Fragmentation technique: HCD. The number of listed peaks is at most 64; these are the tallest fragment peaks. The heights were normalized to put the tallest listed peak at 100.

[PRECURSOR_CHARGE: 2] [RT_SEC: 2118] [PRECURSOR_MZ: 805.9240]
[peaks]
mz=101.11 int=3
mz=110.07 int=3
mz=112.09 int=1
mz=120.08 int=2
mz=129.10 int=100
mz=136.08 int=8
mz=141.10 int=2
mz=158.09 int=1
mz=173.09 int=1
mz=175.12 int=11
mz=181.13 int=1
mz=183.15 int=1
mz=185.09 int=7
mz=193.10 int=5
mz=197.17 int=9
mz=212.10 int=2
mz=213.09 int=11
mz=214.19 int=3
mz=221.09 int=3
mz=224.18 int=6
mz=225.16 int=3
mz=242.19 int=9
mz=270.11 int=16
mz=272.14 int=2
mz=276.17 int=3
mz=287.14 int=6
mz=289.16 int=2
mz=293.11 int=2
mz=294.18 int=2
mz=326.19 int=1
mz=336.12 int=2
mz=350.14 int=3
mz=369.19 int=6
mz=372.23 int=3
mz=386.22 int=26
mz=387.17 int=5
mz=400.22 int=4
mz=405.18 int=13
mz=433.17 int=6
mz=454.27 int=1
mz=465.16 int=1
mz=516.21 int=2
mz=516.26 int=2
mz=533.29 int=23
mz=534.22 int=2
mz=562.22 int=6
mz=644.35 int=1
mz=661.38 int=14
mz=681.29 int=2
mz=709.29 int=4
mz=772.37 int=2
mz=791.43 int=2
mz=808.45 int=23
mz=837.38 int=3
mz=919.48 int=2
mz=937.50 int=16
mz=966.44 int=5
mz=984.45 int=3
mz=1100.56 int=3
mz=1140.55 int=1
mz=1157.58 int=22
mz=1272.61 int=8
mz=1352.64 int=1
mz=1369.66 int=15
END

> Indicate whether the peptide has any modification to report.
The answer is no.

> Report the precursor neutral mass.
Mass (neutral) 1609.833 Da, computed as (m/z − 1.00728) × 2.

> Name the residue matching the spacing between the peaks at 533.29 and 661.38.
Observed difference: 128.09. Matching residue: lysine (K). Residue mass: 128.09.

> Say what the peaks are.
101.11 -> a1, 112.09 -> immonium R-NH3, 120.08 -> immonium F, 136.08 -> immonium Y, 158.09 -> y1-NH3, 175.12 -> y1, 185.09 -> internal-PD-CO, 193.10 -> internal-GY-CO, 212.10 -> internal-PN, 213.09 -> internal-PD, 214.19 -> a2, 221.09 -> internal-GY, 224.18 -> b2-H2O, 225.16 -> b2-NH3, 242.19 -> b2, 270.11 -> internal-PDG, 272.14 -> y2-NH3, 276.17 -> internal-FK, 289.16 -> y2, 293.11 -> internal-YE, 336.12 -> internal-DGY, 350.14 -> internal-GYE, 369.19 -> y3-NH3, 386.22 -> y3, 433.17 -> internal-PDGY, 454.27 -> b4, 465.16 -> internal-DGYE, 516.26 -> y4-NH3, 533.29 -> y4, 562.22 -> internal-PDGYE, 644.35 -> y5-NH3, 661.38 -> y5, 709.29 -> internal-PDGYEF, 791.43 -> y6-NH3, 808.45 -> y6, 919.48 -> y7-H2O, 937.50 -> y7, 1100.56 -> y8, 1140.55 -> y9-NH3, 1157.58 -> y9, 1272.61 -> y10, 1352.64 -> y11-NH3, 1369.66 -> y11

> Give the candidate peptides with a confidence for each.
* KLPDGYEFKFPNR - secure, 99%

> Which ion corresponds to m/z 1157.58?
The peak at m/z 1157.58 is y9: the last 9 residues (GYEFKFPNR), charge 1+.